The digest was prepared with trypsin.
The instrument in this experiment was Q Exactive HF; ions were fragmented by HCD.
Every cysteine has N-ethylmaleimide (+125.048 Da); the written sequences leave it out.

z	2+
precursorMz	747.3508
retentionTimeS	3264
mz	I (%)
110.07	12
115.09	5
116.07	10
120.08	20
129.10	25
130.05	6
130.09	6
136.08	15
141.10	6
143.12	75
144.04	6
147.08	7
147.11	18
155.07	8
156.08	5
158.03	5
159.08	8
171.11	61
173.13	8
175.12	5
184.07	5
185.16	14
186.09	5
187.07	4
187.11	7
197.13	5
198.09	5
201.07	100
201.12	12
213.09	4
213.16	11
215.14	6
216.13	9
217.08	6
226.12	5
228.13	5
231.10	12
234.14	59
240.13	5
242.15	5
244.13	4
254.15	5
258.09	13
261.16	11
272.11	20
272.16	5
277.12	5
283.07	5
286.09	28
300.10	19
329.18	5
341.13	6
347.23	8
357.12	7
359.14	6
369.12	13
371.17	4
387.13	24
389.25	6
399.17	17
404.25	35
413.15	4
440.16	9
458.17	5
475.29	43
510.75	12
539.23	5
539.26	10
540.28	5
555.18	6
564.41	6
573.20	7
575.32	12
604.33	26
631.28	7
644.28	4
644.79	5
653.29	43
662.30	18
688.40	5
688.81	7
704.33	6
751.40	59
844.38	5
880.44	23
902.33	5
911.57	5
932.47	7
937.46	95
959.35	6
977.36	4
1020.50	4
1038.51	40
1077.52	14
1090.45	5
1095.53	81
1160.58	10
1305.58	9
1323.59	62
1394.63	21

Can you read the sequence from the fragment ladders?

Neutral precursor mass: 1492.687 Da, from m/z 747.3508 at charge 2+.

y ions, from the C-terminus, starting at water plus a proton (19.018):
y1 147.11: +128.09 = K
y2 234.14: +87.03 = S
y3 347.23: +113.09 = L/I
y4 404.25: +57.02 = G
y5 475.29: +71.04 = A
y6 604.33: +129.04 = E
y7 751.40: +147.07 = F
y8 880.44: +129.04 = E
y9 937.46: +57.02 = G
y10 1038.51: +101.05 = T
y11 1095.53: +57.02 = G
y12 1323.59: +228.06 = C(+125.05)
y13 1394.63: +71.04 = A
Whole peptide (MH+) minus the last y ion: 99.06 = V

b series (read from the N-terminus; start 1.007, a proton):
b2 171.11: +170.10 = a gap consistent with A + V, or G + L/I
b3 399.17: +228.06 = C(+125.05)
b 1090.45: +691.28 = a gap of unknown composition

VACGTGEFEAGISK is the matched peptide, and its calculated mass is 1492.687 Da. Telling L from I takes more than these masses.

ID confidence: almost certain, 99%
Peak labels:
- 120.08: imm F
- 129.10: y1-18
- 130.09: y1-17
- 143.12: a2
- 147.11: y1
- 159.08: int GT
- 171.11: b2
- 173.13: int IS-28
- 187.07: int GE
- 201.12: int IS
- 216.13: y2-18
- 234.14: y2
- 242.15: int AGI
- 258.09: int CG-28
- 272.11: int AC-28
- 277.12: int EF
- 286.09: int CG
- 300.10: int AC
- 329.18: int AGIS
- 347.23: y3
- 357.12: int ACG
- 369.12: int CGT-18
- 371.17: a3
- 387.13: int CGT
- 399.17: b3
- 404.25: y4
- 458.17: int ACGT
- 475.29: y5
- 510.75: y10-18^2+
- 539.23: b5-18
- 539.26: y11-18^2+
- 604.33: y6
- 653.29: y12-18^2+
- 662.30: y12^2+
- 688.81: y13-18^2+
- 751.40: y7
- 880.44: y8
- 937.46: y9
- 1020.50: y10-18
- 1038.51: y10
- 1077.52: y11-18
- 1090.45: b10
- 1095.53: y11
- 1305.58: y12-18
- 1323.59: y12
- 1394.63: y13